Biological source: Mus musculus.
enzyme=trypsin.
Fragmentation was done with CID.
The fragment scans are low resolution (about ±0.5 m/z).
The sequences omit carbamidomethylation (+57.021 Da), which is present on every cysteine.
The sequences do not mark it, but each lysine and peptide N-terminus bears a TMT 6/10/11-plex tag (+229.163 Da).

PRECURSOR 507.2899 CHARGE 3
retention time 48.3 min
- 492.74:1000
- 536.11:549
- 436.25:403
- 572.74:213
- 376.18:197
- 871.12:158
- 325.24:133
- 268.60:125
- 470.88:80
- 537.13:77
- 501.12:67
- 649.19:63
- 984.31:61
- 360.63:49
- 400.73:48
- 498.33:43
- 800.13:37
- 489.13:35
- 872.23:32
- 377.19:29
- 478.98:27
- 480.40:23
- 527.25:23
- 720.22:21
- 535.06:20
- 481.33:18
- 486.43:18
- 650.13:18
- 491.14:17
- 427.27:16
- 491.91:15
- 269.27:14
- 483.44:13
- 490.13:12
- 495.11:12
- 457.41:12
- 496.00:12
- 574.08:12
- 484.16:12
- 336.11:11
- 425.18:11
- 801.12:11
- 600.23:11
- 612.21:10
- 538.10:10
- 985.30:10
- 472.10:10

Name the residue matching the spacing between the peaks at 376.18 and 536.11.
A residue mass of 160.03, that of cysteine (C) with carbamidomethylation, matches the observed gap of 159.93.

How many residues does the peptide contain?
Length: 9 residues.

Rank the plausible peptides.
ELQAEALCK, 99%

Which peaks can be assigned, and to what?
y2 2+ 268.60 | y3 2+ 325.24 | y4 2+ 360.63 | y1 376.18 | y1 iso1 377.19 | b5 2+ 400.73 | b6 2+ 436.25 | b7 2+ 492.74 | precursor-H2O 3+ 501.12 | y2 536.11 | y2 iso1 537.13 | b8 2+ 572.74 | y3 649.19 | y3 iso1 650.13 | y4 720.22 | b5 800.13 | b5 iso1 801.12 | b6 871.12 | b6 iso1 872.23 | b7 984.31 | b7 iso1 985.30

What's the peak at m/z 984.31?
At m/z 984.31: b7, corresponding to the first 7 residues (ELQAEAL), charge 1+.

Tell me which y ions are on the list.
y1, y2, y3 and y4.

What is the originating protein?
BAG family molecular chaperone regulator 1 (Bag1, Q60739), residues 275 to 283.

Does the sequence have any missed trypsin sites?
None were missed.